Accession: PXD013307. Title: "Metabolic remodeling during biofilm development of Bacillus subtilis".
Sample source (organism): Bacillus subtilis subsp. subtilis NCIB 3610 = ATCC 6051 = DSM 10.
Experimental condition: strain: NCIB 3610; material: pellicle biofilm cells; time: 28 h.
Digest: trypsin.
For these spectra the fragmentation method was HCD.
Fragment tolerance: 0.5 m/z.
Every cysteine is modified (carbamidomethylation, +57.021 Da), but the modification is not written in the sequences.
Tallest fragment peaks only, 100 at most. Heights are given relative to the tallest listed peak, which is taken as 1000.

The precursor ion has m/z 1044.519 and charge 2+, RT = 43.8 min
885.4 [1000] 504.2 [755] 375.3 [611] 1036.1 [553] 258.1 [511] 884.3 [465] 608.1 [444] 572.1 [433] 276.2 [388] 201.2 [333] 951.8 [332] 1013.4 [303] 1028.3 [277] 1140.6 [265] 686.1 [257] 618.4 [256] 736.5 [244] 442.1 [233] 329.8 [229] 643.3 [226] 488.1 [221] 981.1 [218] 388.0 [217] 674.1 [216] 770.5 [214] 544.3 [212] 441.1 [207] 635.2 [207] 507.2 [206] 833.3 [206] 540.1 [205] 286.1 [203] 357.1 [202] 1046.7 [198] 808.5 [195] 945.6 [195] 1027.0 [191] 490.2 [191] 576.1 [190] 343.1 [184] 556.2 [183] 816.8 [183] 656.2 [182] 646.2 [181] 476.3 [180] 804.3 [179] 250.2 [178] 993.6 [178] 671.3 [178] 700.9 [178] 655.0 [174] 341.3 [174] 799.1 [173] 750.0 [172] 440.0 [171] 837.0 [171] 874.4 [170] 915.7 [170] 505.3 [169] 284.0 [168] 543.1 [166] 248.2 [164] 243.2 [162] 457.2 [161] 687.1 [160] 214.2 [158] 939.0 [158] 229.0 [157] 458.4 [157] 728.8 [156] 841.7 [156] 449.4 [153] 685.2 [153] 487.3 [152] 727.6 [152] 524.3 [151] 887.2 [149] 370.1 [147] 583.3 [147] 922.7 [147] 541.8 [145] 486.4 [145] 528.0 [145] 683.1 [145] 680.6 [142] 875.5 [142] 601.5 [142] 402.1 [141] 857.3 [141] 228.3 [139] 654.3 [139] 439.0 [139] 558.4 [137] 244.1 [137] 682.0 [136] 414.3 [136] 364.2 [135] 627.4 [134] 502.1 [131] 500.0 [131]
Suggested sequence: ADRAELLDQMAAEGIEVEK
Certainty: very strong
Modified residues: none | Formula: C87H146N24O33S | Calculated monoisotopic mass: 2087.0205 Da | Matched intensity: 22% | Order not fixed by the main ion series: A1-D2, L7-D8, Q9-M10, A12-E13, G14-I15, E18-K19
Assignments: 504.2 -> y4, 375.3 -> y3, 884.3 -> b8, 608.1 -> b11(2+), 572.1 -> b10(2+), 276.2 -> y2, 951.8 -> y17(2+), 674.1 -> y6, 945.6 -> y9, 343.1 -> b3, 656.2 -> b6, 874.4 -> y8, 505.3 -> y4 iso1, 543.1 -> b5, 414.3 -> b4